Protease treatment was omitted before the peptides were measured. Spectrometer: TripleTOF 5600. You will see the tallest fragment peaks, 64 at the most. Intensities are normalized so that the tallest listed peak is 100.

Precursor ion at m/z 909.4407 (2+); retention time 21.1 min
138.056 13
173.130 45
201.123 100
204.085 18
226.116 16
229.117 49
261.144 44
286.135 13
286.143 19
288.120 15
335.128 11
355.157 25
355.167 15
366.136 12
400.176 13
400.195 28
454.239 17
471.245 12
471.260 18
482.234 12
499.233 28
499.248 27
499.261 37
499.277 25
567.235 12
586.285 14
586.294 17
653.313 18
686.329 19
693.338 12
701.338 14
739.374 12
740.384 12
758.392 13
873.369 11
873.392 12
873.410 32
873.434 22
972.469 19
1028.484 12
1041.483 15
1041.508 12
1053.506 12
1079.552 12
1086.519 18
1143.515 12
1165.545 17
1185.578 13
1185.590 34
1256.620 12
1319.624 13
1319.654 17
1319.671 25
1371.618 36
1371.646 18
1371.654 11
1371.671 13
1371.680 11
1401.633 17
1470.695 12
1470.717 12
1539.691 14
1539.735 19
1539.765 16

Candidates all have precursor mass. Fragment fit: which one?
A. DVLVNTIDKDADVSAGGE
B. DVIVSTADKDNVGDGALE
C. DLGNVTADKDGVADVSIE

Option C, DLGNVTADKDGVADVSIE.

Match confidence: 99%
Peak identities:
ion	m/z
y2	261.144
y13	1319.624
b2	229.117
b3	286.143
b4	400.176
b5	499.248
b11	1086.519
b12	1185.578
b13	1256.620
b14	1371.646
b14++	686.329
b15	1470.717
y14-NH3++	701.338
b5-NH3	482.234
b7-H2O	653.313
b16-H2O	1539.735
a2	201.123
a5	471.260
internal TAD	288.120